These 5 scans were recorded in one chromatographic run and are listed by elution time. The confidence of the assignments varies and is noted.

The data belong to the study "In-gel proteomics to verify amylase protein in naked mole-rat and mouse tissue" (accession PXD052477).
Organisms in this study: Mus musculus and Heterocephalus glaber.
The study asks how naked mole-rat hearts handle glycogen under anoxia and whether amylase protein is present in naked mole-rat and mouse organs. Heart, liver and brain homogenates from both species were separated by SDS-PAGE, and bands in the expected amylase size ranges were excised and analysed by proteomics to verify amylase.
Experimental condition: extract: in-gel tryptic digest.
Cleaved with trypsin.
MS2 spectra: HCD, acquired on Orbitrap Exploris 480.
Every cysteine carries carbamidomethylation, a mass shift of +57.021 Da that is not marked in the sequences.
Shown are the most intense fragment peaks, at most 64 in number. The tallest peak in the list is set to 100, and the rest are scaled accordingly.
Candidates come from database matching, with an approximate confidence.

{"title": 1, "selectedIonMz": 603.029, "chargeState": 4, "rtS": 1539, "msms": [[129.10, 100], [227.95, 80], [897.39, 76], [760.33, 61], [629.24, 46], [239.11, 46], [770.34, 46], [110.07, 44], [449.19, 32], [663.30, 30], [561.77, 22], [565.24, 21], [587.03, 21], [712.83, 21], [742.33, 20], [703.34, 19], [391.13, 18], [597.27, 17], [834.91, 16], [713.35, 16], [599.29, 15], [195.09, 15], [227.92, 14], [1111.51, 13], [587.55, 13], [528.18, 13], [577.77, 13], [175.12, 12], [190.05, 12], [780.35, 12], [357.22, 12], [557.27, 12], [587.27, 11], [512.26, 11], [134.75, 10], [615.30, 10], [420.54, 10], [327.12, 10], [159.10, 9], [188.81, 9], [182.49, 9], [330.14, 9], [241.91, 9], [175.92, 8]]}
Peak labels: -
Interpretation: not identified
Observed mass: 2408.087 Da

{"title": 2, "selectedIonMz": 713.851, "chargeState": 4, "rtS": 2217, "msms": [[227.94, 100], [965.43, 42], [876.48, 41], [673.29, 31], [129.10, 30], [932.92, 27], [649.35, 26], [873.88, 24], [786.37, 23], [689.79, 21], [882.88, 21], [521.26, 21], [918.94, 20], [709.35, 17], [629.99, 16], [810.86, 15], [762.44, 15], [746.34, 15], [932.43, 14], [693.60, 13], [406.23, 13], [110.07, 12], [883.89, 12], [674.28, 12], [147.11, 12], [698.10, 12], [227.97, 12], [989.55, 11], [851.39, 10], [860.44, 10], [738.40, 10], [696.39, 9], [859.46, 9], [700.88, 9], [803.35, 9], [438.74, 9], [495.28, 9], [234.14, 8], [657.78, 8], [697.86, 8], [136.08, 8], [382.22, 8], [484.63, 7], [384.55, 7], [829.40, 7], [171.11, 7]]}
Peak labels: -
Interpretation: unassigned
Observed mass: 2851.375 Da

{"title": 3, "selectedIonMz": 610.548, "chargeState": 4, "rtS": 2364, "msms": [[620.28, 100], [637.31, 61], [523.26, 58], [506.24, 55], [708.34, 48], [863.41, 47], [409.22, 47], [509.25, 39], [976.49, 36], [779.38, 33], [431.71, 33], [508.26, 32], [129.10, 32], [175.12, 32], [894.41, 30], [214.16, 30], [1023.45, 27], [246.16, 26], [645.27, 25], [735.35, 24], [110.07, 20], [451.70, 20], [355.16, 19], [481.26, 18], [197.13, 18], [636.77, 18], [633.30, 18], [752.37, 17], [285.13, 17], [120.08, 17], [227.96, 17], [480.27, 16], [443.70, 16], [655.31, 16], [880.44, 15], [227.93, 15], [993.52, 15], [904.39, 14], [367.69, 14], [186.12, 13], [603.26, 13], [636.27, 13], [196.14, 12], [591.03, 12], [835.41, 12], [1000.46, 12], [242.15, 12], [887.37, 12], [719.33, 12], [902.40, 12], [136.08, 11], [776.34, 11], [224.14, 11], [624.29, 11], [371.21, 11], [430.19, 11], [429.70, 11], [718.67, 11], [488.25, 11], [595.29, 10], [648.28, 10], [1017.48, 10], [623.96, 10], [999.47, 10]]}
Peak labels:
620.28  y_5-NH3
637.31  y_5
523.26  y_4
506.24  y_4-NH3
708.34  y_6
409.22  y_3
509.25  b_4-NH3
779.38  y_7
508.26  b_4-H2O
175.12  y_1
894.41  y_8
214.16  a_2
1023.45  y_9
246.16  y_2
110.07  immonium H
285.13  internal-FH
120.08  immonium F
443.70  b_7-H2O++
655.31  y_12++
904.39  b_7
186.12  internal-GK
1000.46  b_8-NH3
242.15  b_2
887.37  b_7-NH3
136.08  immonium Y
776.34  b_6
224.14  b_2-H2O
371.21  b_3-H2O
430.19  internal-GKED
1017.48  b_8
999.47  b_8-H2O
Interpretation: QLFHPEQLITGKEDAANNYAR + an aluminium ion in place of three protons (+23.958 Da) (site open), very likely, 90%
Observed mass: 2438.163 Da

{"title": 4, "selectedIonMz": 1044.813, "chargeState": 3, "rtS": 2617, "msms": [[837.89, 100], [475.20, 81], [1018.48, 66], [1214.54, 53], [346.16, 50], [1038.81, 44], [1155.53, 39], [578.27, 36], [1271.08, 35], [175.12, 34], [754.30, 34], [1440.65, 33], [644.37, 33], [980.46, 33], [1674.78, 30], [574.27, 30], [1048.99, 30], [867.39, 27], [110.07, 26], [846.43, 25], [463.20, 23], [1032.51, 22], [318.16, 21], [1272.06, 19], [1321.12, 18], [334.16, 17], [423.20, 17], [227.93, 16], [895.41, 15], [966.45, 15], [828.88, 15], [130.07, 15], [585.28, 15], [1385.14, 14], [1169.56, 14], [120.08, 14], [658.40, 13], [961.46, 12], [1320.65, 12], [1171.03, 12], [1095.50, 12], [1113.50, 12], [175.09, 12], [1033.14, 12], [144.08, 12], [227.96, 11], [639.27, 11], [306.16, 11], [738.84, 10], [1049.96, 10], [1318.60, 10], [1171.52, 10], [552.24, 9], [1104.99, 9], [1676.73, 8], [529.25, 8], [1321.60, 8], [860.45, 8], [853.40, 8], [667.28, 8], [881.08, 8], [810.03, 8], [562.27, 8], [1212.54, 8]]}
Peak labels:
1038.81  precursor-H2O+++
175.12  y_1
110.07  immonium H
463.20  b_3
334.16  b_2
585.28  y_10++
1169.56  y_10
120.08  immonium F
306.16  a_2
860.45  y_7
562.27  b_4
Interpretation: FWEVISDEH[+15.9949]GIDPTGTYHGDSDLQLER, long shot, 20%; alternatively FWEVISDEHGIDP[+15.9949]TGTYHGDSDLQLER, long shot, 15%; alternatively anything else, likely, 65%
Observed mass: 3131.417 Da

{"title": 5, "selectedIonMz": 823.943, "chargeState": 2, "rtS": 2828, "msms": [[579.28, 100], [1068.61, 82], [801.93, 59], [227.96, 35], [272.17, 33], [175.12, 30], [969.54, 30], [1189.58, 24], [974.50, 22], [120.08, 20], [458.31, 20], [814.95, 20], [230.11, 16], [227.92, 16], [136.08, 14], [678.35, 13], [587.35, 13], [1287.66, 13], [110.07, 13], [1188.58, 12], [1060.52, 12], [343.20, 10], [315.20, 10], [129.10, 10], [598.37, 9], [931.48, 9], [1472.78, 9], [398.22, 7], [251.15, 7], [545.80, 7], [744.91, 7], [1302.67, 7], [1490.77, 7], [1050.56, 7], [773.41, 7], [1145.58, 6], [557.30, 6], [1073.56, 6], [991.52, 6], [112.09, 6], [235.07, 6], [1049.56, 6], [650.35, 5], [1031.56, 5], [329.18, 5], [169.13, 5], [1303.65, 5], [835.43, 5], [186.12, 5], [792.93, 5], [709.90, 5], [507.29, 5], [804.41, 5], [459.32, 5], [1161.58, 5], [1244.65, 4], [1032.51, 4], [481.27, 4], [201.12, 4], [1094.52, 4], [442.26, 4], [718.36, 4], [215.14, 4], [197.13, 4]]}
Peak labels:
579.28  b_6
1068.61  y_10
175.12  y_1
969.54  y_9
1189.58  b_12
458.31  y_4
814.95  precursor-H2O++
230.11  b_3
678.35  b_7
587.35  y_5
1287.66  y_12-NH3
1188.58  y_11-NH3
1060.52  b_11
343.20  b_4
315.20  a_4
931.48  b_10
1472.78  b_15
744.91  y_14++
1302.67  b_13
773.41  y_7
112.09  immonium R-NH3
650.35  a_7
169.13  internal-VP-CO
1161.58  a_12
442.26  b_5
197.13  internal-VP
Interpretation: TGAIVDVPVGEELLGR with a sodium ion in place of a proton (+21.982 Da) (unlocalised), very likely, 90%
Observed mass: 1645.871 Da